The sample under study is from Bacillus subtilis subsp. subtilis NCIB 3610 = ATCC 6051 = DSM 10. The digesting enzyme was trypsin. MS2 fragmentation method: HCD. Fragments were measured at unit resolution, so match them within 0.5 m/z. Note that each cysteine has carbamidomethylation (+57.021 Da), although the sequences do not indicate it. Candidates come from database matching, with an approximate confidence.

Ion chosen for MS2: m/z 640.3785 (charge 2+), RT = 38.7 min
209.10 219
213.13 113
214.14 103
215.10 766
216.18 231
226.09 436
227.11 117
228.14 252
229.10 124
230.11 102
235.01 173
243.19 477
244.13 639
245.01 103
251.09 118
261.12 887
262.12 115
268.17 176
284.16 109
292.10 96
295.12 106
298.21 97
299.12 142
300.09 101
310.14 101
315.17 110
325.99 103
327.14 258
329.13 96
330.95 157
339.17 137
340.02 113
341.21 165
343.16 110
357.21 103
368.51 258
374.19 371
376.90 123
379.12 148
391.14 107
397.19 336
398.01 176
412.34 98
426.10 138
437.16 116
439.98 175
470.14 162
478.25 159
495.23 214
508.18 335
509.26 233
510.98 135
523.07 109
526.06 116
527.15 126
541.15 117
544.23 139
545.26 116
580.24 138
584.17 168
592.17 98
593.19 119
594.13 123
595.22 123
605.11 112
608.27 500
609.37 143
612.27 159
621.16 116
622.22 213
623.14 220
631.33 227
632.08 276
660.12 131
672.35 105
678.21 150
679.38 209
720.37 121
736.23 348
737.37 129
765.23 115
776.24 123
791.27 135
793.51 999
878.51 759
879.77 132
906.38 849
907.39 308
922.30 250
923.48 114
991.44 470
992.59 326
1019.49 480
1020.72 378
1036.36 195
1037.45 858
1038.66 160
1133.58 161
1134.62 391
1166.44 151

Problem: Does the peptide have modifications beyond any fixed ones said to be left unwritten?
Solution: Yes, modified as follows: cyclisation to pyroglutamate on the N-terminus.

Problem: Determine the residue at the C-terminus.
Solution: Lysine, K.

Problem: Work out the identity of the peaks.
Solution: 261.12 (y2); 374.19 (y3); 544.23 (y5); 672.35 (y6); 268.17 (b2); 495.23 (b4); 608.27 (b5); 736.23 (b6); 397.19 (b7^2); 906.38 (b8); 1019.49 (b9); 1133.58 (b10); 251.09 (b2-NH3); 379.12 (b3-NH3); 478.25 (b4-NH3); 631.33 (parent-H2O^2); 609.37 (b5 iso1); 737.37 (b6 iso1); 907.39 (b8 iso1)

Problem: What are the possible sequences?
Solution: (pyro)-QRQVIQGIINK - 99%

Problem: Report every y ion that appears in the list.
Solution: y2, y3, y5 and y6.

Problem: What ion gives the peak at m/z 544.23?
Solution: The peak at m/z 544.23 belongs to y5, i.e. the last 5 residues (GIINK), charge 1+.

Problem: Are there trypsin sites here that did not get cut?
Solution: Uncut after R2; total 1.